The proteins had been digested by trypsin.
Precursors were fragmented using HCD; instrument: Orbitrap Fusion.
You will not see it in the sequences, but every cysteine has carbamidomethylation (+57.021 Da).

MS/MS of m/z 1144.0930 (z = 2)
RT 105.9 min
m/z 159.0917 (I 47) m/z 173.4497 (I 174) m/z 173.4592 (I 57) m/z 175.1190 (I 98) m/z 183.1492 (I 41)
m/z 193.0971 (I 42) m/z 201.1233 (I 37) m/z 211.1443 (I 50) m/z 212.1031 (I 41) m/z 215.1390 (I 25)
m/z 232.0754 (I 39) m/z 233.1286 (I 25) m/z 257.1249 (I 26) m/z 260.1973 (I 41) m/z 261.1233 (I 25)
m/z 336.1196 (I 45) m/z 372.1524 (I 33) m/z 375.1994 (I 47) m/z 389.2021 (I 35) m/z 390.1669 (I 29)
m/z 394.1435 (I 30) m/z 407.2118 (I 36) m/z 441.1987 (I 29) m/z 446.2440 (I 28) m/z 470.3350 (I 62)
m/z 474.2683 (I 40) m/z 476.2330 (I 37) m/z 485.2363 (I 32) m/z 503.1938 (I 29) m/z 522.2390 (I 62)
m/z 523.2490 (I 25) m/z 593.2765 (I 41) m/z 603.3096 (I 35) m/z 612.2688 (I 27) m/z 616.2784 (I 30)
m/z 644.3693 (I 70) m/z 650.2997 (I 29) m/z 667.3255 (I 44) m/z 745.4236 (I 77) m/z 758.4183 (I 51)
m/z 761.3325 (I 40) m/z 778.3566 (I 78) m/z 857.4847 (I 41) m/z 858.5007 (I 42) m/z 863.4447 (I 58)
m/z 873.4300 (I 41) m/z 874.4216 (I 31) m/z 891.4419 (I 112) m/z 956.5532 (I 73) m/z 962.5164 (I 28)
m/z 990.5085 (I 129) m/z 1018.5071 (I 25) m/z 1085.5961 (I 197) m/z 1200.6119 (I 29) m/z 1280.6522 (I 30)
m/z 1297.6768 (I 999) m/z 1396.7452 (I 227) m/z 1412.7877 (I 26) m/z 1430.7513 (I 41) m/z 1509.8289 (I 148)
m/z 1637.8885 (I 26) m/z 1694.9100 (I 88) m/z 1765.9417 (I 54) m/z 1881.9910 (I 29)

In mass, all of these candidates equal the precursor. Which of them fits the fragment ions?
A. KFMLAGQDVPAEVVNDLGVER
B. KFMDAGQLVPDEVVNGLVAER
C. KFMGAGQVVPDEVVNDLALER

B, sequence KFMDAGQLVPDEVVNGLVAER. Ion matches (b and y): 7 for A, 21 for B and 2 for C.

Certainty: 99%
What each peak is: 175.12 (y(1)+), 257.12 (int AGQ), 372.15 (int DAGQ), 375.20 (y(3)+), 389.20 (b(3)-H2O+), 394.14 (int FMD), 407.21 (b(3)+), 441.20 (int VPDE), 474.27 (y(4)+), 522.24 (b(4)+), 593.28 (b(5)+), 644.37 (y(6)+), 650.30 (b(6)+), 758.42 (y(7)+), 761.33 (b(7)-NH3+), 778.36 (b(7)+), 857.48 (y(8)+), 863.44 (a(8)+), 873.43 (b(8)-H2O+), 874.42 (b(8)-NH3+), 891.44 (b(8)+), 956.55 (y(9)+), 962.52 (a(9)+), 990.51 (b(9)+), 1085.60 (y(10)+), 1280.65 (y(12)-NH3+), 1297.68 (y(12)+), 1396.75 (y(13)+), 1509.83 (y(14)+), 1637.89 (y(15)+), 1694.91 (y(16)+), 1765.94 (y(17)+)